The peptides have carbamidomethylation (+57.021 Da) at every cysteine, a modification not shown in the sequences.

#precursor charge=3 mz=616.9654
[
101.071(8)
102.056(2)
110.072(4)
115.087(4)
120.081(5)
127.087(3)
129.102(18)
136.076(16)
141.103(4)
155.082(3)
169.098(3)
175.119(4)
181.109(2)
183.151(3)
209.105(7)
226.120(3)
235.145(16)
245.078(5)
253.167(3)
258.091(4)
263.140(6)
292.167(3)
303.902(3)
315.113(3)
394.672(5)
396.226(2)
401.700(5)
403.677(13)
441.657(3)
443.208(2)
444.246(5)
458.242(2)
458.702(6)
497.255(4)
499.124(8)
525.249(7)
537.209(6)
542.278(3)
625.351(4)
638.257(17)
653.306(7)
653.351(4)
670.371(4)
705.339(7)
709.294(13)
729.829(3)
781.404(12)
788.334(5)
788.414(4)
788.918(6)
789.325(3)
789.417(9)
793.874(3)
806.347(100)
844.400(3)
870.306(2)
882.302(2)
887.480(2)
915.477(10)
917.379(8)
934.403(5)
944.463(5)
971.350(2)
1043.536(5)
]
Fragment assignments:
  175.119 y1 +R
  537.209 y4 +CN(+0.98)S
  638.257 y5 +T
  709.294 y6 +A
  806.347 y7 +P
  403.677 y7++
  934.403 y8 +Q
  729.829 y13++
  793.874 y14++ +K
  263.140 b2 +VY
  705.339 b6
  401.700 b7++ +P
  915.477 b8 +I
  458.242 b8++
  1043.536 b9 +Q
  788.334 y7-H2O
  789.325 y7-NH3
  394.672 y7-H2O++
  917.379 y8-NH3
  458.702 y8-H2O++
  235.145 a2
  887.480 a8
  127.087 internal-GP-CO
  141.103 internal-PA-CO
  155.082 internal-GP
  169.098 internal-PA
  226.120 internal-QP
  258.091 internal-PC
  292.167 internal-YK
  315.113 internal-PCG
  396.226 internal-GPIQ
  443.208 internal-KPCG
  525.249 internal-PCGPI
  653.306 internal-PCGPIQ
  101.071 imm. Q
  136.076 imm. Y
Peptide call: VYKPCGPIQPATCN(+0.98)SR
Est. probability: 0.99
Other possibilities: -
Elemental formula: C78H125N23O25S2
Backbone bonds with an ion: 10 of 15
Protein match: Mucin-5B (MUC5B, Q9HC84)
Measured neutral mass: 1847.874 Da

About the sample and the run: Source organism: Homo sapiens. Experimental condition: material: stimulated saliva; extract: LysC and trypsin digest; method: nano-LC C18 reversed phase, Q Exactive HF, top12 DDA HCD. Protease used: trypsin. Fragmented using HCD.